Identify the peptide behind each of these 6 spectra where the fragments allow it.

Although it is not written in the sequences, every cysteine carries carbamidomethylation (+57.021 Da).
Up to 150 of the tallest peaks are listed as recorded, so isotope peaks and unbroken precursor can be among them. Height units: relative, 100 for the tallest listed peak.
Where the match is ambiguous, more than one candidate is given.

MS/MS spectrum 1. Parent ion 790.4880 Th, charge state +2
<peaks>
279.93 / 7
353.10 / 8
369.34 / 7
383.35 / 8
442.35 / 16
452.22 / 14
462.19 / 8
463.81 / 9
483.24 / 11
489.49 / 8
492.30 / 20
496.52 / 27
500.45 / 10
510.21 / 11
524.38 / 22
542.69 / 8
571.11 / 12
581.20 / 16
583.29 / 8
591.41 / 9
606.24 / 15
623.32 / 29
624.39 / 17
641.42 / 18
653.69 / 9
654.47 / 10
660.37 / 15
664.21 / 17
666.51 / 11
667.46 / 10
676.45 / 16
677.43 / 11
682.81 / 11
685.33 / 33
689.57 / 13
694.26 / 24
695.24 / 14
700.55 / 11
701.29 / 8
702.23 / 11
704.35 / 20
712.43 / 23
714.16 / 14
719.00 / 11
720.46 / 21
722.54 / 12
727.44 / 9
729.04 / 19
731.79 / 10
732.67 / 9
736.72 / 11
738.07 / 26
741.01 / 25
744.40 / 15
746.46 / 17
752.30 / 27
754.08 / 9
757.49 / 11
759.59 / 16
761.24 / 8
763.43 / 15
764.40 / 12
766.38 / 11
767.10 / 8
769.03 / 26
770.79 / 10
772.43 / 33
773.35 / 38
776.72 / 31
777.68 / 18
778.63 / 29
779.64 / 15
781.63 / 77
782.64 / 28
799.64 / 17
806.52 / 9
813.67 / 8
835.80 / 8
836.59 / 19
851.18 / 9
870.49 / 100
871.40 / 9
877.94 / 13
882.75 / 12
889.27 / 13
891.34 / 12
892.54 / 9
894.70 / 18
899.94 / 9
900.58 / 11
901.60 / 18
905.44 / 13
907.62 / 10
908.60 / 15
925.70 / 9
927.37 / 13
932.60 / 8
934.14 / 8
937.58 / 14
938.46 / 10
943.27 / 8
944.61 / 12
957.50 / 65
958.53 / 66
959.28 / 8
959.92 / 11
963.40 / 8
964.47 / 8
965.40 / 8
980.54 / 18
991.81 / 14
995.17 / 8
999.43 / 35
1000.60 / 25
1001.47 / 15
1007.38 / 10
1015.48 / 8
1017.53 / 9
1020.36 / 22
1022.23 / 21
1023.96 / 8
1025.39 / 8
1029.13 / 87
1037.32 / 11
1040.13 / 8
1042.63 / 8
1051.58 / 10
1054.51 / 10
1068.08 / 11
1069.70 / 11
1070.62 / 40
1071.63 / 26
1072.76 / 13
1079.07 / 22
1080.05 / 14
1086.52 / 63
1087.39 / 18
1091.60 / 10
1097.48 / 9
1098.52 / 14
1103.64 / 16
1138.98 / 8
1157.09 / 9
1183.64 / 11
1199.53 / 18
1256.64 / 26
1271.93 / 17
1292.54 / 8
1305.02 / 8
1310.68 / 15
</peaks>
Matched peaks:
ion	m/z
prec-H2O^2+	781.63
y9	957.50
y10	1070.62
y6-NH3	685.33
b6	623.32
y10 isotope	1071.63
b5-H2O	492.30
b8-H2O	763.43
y11	1183.64
b5	510.21
y8	900.58
y11-H2O^2+	583.29
a4	369.34
Candidate: VPLSLLGTPLETVLK (95%)
Mods: none
Elemental formula: C74H130N16O21

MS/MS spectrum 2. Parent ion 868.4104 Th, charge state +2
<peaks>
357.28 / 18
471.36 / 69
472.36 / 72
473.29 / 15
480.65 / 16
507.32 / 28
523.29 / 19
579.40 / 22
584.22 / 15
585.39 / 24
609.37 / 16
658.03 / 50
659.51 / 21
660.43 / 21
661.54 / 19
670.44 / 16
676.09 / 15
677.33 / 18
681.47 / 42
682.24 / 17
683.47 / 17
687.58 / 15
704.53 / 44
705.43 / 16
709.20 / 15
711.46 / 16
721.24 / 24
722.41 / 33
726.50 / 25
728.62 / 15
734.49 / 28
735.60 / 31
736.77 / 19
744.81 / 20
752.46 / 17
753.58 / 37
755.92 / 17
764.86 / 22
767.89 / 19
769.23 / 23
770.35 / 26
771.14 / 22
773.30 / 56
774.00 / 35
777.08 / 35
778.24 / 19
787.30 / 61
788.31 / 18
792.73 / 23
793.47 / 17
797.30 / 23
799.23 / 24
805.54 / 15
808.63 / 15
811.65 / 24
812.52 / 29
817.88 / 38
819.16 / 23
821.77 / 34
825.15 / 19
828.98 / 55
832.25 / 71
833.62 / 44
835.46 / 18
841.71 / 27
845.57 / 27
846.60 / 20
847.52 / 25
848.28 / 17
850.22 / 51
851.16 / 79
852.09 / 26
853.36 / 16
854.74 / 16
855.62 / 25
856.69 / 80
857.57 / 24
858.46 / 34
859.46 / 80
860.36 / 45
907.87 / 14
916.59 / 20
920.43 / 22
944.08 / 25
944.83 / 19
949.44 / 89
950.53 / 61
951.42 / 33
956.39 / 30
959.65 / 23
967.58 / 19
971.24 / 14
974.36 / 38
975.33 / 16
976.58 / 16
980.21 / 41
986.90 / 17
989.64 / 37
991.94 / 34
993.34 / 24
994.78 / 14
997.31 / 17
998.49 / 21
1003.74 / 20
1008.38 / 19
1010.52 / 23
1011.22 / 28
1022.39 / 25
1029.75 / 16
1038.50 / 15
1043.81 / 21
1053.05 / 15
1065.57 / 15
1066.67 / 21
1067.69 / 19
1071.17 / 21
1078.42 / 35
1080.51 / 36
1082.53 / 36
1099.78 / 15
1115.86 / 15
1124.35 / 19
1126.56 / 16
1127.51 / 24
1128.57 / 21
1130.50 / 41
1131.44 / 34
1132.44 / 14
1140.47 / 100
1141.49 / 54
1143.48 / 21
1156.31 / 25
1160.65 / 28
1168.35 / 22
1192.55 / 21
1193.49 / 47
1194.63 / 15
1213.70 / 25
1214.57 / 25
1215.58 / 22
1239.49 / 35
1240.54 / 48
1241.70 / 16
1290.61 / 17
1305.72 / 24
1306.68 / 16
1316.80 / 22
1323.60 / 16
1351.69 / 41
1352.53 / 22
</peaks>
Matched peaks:
ion	m/z
y8	949.44
prec-H2O^2+	859.46
b7	787.30
y8 isotope	950.53
y13^2+	753.58
y9	1078.42
y11	1305.72
y10	1192.55
b7 isotope	788.31
y11 isotope	1306.68
Candidate: MVAELNEPADMNFVR (65%)

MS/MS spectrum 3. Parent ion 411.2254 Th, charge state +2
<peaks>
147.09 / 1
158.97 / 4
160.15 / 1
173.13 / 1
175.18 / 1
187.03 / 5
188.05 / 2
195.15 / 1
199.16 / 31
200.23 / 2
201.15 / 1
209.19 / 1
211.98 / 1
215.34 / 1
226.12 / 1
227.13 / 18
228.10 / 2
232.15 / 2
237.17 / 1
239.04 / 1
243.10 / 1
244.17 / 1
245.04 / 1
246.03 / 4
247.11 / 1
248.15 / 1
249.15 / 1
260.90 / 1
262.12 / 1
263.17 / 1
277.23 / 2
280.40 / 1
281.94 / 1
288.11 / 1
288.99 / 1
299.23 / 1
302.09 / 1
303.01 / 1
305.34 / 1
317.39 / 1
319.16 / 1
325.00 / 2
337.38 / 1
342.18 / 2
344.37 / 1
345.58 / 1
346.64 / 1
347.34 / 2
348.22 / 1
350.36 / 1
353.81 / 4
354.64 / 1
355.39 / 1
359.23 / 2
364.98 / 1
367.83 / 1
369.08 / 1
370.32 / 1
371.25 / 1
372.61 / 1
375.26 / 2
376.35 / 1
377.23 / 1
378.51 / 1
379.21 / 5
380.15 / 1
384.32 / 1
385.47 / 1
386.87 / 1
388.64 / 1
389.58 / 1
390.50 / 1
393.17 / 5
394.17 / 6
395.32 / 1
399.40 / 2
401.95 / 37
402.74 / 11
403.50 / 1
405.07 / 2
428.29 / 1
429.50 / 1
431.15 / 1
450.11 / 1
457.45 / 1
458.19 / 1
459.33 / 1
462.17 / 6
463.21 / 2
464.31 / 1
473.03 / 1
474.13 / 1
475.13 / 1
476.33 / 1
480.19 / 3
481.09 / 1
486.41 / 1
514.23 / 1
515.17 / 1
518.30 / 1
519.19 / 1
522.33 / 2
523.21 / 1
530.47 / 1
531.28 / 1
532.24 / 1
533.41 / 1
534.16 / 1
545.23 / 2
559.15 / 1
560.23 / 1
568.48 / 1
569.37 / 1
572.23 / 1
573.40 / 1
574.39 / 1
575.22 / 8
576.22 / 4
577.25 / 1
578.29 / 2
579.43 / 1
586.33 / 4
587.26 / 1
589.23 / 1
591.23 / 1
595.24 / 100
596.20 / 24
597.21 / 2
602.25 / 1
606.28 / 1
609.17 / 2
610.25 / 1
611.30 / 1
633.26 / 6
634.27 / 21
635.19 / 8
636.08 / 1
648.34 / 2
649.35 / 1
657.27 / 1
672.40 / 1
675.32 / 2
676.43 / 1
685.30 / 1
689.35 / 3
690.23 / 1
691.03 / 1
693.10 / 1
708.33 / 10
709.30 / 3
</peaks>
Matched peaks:
ion	m/z
y5	595.24
prec-H2O^2+	401.95
a2	199.16
y5 isotope	596.20
b2	227.13
y6	708.33
y4-H2O	462.17
y2	246.03
b5	576.22
y6 isotope	709.30
y4	480.19
b6	675.32
y5-NH3	578.29
y4-H2O isotope	463.21
b5 isotope	577.25
y4 isotope	481.09
y5-NH3 isotope	579.43
b6 isotope	676.43
Candidate: LIDM[Oxidation]SVK (80%)

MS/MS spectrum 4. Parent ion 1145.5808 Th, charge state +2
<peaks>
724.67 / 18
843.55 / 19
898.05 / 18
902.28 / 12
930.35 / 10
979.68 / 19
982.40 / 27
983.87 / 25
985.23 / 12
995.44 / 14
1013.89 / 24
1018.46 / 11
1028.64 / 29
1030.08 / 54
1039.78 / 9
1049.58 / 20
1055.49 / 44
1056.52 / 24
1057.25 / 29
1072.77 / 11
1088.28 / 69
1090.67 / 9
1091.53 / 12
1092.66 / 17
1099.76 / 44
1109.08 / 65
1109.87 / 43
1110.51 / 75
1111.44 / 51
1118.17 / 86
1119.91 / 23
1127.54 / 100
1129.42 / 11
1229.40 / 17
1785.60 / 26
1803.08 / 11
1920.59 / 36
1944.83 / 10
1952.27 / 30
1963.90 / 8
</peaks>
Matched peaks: nothing assigned
Candidate: none found

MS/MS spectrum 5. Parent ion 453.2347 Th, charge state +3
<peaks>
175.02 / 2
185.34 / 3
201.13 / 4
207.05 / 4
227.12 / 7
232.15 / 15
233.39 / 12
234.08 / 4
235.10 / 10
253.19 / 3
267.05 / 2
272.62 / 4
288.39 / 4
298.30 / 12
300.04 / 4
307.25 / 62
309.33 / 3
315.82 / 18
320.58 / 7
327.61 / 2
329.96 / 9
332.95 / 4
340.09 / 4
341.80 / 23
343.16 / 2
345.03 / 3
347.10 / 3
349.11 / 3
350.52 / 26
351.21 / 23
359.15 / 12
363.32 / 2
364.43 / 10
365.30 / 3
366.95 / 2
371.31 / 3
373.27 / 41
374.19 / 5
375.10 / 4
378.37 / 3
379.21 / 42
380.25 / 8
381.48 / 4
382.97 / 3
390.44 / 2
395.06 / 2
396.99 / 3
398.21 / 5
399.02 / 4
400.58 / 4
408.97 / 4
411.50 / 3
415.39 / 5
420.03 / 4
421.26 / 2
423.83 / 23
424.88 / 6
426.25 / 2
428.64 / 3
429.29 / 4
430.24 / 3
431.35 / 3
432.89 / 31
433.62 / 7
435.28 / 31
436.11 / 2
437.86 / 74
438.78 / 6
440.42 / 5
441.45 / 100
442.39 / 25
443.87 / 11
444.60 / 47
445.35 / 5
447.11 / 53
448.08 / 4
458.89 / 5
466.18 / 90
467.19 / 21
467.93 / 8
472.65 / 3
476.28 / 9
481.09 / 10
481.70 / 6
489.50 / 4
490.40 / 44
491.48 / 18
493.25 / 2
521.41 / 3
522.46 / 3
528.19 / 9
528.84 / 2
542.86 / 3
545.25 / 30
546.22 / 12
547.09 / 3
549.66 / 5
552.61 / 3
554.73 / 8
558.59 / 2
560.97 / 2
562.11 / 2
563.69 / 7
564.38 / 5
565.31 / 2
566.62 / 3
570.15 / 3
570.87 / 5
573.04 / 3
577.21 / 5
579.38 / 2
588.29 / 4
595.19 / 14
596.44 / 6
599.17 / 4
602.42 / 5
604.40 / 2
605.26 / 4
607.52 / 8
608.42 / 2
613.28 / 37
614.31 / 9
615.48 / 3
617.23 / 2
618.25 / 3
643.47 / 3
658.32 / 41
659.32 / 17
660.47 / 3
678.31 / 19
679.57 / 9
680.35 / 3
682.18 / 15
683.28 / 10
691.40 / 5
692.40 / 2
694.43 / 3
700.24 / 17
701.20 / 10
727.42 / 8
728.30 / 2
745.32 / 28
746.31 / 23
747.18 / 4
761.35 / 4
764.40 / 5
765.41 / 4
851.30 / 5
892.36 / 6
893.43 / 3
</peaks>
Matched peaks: nothing assigned
Candidate: not identified

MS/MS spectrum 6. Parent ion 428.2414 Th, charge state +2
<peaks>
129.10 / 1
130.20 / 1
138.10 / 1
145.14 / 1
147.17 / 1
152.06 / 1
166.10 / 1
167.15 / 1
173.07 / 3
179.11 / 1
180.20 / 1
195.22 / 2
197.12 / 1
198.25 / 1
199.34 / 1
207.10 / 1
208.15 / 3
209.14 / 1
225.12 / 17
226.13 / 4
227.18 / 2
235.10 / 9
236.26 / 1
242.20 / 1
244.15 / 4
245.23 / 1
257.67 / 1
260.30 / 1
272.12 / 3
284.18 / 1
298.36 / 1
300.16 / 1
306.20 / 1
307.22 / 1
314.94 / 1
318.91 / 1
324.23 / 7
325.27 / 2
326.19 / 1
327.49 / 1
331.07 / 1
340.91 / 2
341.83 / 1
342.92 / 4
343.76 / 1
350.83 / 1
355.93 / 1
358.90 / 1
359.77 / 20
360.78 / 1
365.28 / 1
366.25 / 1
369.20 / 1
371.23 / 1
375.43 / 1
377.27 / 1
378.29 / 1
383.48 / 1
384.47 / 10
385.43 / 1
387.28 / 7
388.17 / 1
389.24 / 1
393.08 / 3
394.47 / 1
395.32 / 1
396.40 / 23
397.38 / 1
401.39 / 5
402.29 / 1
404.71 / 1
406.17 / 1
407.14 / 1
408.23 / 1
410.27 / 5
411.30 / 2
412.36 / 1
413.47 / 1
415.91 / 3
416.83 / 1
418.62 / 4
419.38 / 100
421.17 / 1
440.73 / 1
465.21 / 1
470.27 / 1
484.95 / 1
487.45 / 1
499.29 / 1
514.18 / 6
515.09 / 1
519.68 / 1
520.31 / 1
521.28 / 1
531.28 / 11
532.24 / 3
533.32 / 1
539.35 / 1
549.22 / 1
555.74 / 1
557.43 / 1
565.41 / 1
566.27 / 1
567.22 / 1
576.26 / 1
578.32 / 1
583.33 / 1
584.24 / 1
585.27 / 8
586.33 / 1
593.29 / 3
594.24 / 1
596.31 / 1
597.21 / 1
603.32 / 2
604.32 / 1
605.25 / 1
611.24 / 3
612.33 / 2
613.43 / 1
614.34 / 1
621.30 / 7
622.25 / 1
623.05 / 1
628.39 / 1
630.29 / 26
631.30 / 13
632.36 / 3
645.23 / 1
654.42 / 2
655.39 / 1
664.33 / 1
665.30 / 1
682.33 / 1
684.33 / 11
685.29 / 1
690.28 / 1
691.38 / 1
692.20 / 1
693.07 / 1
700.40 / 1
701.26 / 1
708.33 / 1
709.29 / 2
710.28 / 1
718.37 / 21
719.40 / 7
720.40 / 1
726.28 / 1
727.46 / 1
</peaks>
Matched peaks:
ion	m/z
prec-H2O^2+	419.38
y6	718.37
y6^2+	359.77
b4^2+	225.12
b2	235.10
y6 isotope	719.40
y5	621.30
y5-H2O	603.32
y5 isotope	622.25
y5-H2O isotope	604.32
Candidate: HPTLM[Oxidation]LK (75%)

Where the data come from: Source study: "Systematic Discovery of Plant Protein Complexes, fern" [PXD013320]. The sample material stems from Ceratopteris richardii. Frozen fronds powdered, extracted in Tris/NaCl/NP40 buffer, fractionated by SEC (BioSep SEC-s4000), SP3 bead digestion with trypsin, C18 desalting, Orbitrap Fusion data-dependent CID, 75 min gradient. Proteins were proteolysed with trypsin. The instrument was Orbitrap Fusion. Fragments were measured at unit resolution, so match them within 0.5 m/z.